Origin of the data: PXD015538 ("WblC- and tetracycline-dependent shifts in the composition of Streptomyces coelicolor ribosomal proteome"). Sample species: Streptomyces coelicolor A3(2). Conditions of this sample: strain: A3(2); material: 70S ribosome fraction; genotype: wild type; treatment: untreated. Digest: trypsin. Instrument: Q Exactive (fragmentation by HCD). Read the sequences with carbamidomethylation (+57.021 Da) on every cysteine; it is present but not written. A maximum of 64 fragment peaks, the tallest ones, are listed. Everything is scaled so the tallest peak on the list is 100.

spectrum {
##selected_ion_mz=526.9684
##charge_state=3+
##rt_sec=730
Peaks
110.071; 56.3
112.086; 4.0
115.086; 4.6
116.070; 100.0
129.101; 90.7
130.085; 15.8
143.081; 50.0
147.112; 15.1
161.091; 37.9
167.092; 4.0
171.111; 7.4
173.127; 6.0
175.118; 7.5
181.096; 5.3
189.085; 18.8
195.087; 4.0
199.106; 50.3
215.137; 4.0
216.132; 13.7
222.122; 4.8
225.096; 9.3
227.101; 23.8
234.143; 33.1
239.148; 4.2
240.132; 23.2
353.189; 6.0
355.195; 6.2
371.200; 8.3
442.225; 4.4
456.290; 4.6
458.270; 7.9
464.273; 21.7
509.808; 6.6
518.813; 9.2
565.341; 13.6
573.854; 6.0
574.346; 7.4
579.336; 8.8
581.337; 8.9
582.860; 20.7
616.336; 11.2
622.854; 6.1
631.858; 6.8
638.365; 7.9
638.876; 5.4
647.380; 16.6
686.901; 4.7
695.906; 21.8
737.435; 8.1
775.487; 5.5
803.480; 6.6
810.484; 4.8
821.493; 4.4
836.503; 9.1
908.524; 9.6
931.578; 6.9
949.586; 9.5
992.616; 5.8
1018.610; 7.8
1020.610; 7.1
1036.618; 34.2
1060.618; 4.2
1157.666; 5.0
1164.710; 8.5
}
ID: STPEKSLVRPLHSK
Posterior probability: 99%
Chemical formula: C69H119N21O21 | Monoisotopic mass: 1577.8889 Da | Mass error: -3.5 ppm | Intensity explained: 65% | Backbone bonds with an ion: 11 of 13 | Species: Streptomyces coelicolor | Precursor neutral mass: 1577.883 Da
Peaks accounted for:
110.07	immonium H
112.09	immonium R-NH3
129.10	y_1-H2O
130.09	y_1-NH3
147.11	y_1
161.09	a_2
171.11	internal TP-CO
181.10	internal TP-H2O
189.09	b_2
199.11	internal TP
216.13	y_2-H2O
225.10	internal HS
227.10	internal PE
234.14	y_2
353.19	y_3-H2O
355.20	internal PEK
371.20	y_3
442.23	internal PEKS
456.29	internal SLVR
464.27	y_12 3+
509.81	y_9-H2O 2+
518.81	y_9 2+
573.85	y_10-H2O 2+
574.35	y_10-NH3 2+
581.34	y_5
582.86	y_10 2+
647.38	y_11 2+
686.90	y_12-H2O 2+
695.91	y_12 2+
737.44	y_6
836.50	y_7
931.58	y_8-H2O
949.59	y_8
1018.61	y_9-H2O
1036.62	y_9
1164.71	y_10